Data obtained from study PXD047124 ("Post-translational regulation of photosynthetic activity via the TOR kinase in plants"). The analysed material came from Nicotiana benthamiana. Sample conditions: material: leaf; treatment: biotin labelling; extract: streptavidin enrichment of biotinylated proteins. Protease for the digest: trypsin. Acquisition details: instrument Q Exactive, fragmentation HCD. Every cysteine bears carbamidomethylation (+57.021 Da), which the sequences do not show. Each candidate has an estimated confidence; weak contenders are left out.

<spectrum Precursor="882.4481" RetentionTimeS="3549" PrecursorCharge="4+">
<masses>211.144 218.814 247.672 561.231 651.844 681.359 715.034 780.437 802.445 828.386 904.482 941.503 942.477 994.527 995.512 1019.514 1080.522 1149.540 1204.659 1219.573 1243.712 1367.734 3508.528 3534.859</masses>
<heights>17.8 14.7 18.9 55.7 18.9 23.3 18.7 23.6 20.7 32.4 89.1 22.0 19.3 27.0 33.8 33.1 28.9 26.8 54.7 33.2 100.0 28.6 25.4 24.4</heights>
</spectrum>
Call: VAGGPLGEVVDPLYPGGSFDPLGLAEDPEAFAELK - tentative, 60%
Observed mass: 3525.763 Da
Peak identities:
PL internal	211.144
PGGSFD internal	561.231
b8+	681.359
b9+	780.437
y8+	904.482
b11+	994.527
y9+	1019.514
y21++	1080.522
b13+	1204.659
y11+	1219.573
b14+	1367.734